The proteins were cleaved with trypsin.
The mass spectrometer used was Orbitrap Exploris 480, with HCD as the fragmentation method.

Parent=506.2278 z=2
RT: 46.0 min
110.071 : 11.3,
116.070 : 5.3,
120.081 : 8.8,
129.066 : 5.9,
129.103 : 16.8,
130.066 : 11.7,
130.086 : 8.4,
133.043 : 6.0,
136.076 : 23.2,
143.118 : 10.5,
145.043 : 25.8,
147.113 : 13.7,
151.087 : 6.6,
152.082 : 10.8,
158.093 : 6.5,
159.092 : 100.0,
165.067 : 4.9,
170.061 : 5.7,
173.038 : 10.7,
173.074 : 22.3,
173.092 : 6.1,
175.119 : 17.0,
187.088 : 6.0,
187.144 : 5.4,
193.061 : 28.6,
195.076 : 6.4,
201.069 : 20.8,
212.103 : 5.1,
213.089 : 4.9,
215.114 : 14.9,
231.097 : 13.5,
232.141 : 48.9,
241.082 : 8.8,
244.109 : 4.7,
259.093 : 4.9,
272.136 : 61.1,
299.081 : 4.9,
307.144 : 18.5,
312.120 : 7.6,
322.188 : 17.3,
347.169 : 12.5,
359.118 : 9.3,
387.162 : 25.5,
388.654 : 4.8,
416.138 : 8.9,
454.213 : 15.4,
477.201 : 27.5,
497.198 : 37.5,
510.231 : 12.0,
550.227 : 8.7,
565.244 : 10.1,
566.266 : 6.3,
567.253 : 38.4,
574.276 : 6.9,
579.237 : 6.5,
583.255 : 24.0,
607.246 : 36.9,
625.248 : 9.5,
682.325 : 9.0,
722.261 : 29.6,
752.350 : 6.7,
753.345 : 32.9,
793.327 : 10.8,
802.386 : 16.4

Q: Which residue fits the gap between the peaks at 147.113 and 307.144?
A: Observed difference: 160.031. Matching residue: cysteine (C) with carbamidomethylation. Residue mass: 160.031.

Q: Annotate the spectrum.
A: {"y1": 147.113, "y2": 307.144, "y3": 454.213, "y4": 583.255, "y5": 682.325, "b2": 259.093, "y1-H2O": 129.103, "y1-NH3": 130.086, "y4-H2O": 565.244, "b2-H2O": 241.082, "b3-H2O": 312.120, "a2": 231.097, "imm(F)": 120.081, "imm(C(cam))": 133.043}

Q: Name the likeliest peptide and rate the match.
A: EEAVEFC(cam)K
Match confidence: 99%
Lower-ranked matches: none

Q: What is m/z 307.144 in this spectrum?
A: That's y2 at m/z 307.144, in other words the last 2 residues (CK), charge 1+.